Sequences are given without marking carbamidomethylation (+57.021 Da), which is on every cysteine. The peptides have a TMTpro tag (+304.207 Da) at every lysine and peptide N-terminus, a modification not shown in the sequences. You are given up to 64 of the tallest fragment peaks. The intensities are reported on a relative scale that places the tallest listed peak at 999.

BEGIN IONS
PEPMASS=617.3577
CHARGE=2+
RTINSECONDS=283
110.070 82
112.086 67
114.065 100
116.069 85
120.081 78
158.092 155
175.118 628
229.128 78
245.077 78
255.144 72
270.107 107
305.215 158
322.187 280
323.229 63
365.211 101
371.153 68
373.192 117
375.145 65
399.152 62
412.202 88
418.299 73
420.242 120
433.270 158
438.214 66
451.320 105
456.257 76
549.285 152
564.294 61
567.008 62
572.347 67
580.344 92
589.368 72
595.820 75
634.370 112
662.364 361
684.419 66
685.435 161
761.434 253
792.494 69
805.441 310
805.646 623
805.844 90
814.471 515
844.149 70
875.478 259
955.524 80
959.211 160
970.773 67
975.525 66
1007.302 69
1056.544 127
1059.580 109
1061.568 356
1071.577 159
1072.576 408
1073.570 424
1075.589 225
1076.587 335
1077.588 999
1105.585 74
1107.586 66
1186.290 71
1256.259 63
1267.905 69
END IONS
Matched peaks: y1 (175.118), y5 (572.347), y6 (685.435), y7 (814.471), b1 (420.242), b2 (549.285), b3 (662.364), b4 (761.434), b5 (875.478), b7 (1059.580), y1-NH3 (158.092), y2-NH3 (229.128), y4-NH3 (456.257), a3 (634.370), imm R-NH3 (112.086), cleaved tag (305.215)
Leading candidate: DEIVNIAR
Confidence: near certain, 99%
Alternatives: nothing close
Theoretical neutral mass: 1232.7049 Da
Share of listed intensity explained: 31%
Bonds covered: 6 of 7
Protein match: Large ribosomal subunit protein uL11 (RPL12, P30050)
Protein positions: 107-114
Species: Homo sapiens
Precursor neutral mass: 1232.701 Da
Peptide ends: one end was not made by the enzyme

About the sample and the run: The biological material was derived from Homo sapiens. Recorded for this sample: run type: fraction series; material: spinal cord tissue; extract: high-pH reversed-phase peptide fraction; fraction: 62. The digesting enzyme was trypsin. Instrument: Orbitrap Astral (fragmentation by HCD).